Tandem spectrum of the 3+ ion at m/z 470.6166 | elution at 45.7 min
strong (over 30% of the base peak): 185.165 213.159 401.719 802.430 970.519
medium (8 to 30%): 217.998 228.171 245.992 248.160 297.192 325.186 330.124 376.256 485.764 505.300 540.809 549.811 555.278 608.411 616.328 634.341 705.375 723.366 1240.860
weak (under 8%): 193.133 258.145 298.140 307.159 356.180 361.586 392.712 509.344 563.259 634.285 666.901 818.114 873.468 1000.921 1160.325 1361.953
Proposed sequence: VIVKPAPAEEKTK (near certain)
PTMs: none
Monoisotopic mass: 1408.8290 Da
Mass error: -0.7 ppm
Share of listed intensity explained: 77%
Cleavages seen: 10 of 12
From protein: Co-chaperonin GroES (groES, Q8KF03)
Position in protein: 10-22
Species: Chlorobaculum tepidum
Measured neutral mass: 1408.828 Da
Fragment annotation: 185.165 [a2]; 970.519 [y9]; 802.430 [y7]; 213.159 [b2]; 401.719 [y7²⁺]; 485.764 [y9²⁺]; 549.811 [y10²⁺]; 634.341 [y5]; 228.171 [VK internal]; 705.375 [y6]; 248.160 [y2]; 555.278 [PAEEK internal]; 297.192 [KPA internal]; 608.411 [b6]; 505.300 [y4]; 616.328 [y5-H2O]; 376.256 [y3]; 540.809 [y10-H2O²⁺]; 873.468 [y8]; 258.145 [EK internal]; 392.712 [y7-H2O²⁺]; 298.140 [PAE internal]

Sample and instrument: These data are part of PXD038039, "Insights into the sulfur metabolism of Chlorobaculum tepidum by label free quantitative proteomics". Sample: Chlorobaculum tepidum TLS. The sample: material: whole cell lysate; time: 40 hours post incubation. The sample was digested using trypsin. Note that fragmentation was by HCD.